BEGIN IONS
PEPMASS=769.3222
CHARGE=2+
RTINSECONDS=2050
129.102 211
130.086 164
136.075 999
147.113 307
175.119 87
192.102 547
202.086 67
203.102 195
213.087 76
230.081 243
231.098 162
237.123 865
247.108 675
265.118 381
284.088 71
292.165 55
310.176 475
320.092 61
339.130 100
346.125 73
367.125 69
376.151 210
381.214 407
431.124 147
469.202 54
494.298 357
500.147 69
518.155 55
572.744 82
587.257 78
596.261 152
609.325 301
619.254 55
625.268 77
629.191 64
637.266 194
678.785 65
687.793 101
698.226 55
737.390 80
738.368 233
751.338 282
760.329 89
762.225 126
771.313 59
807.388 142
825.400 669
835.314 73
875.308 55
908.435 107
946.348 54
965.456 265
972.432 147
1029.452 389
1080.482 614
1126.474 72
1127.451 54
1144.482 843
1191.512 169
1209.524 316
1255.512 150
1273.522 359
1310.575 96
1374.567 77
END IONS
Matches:
- YTEN[+0.9840]GM[+15.9949]SEDLAYK (prob. 99%)
Mods: deamidation on N4 and oxidation on M6; Formula: C65H96N14O27S; Mass error: +0.5 ppm; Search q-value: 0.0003; Neutral mass: 1536.630 Da
Explained peaks: 136.075: Y immonium; 237.123: a2; 1144.482: y10; 247.108: b2-H2O; 825.400: y7; 1080.482: y10-CH4SO; 310.176: y2; 381.214: y3; 1029.452: y9; 265.118: b2; 1273.522: y11; 494.298: y4; 1209.524: y11-CH4SO; 147.113: y1; 609.325: y5; 965.456: y9-CH4SO; 738.368: y6; 129.102: y1-H2O; 376.151: b3-H2O; 203.102: internal TE-CO; 637.266: y11^2; 130.086: y1-NH3; 231.098: internal TE; 1255.512: y11-H2O; 972.432: y8; 807.388: y7-H2O; 908.435: y8-CH4SO; 687.793: y12^2; 1310.575: y12-CH4SO; 572.744: y10^2; 1374.567: y12; 213.087: internal TE-H2O; 346.125: internal TEN[+0.9840]; 1126.474: y10-H2O; 678.785: y12-H2O^2; 320.092: internal N[+0.9840]GM[+15.9949]; 292.165: y2-H2O; 1127.451: y10-NH3

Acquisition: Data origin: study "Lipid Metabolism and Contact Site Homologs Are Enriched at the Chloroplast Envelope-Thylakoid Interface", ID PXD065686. Biological source: Lathyrus oleraceus. The sample: material: chloroplast membrane fraction; extract: sucrose gradient membrane fraction, in-gel tryptic digest. The peptides come from proteins digested with trypsin. The spectra were recorded on Orbitrap Eclipse.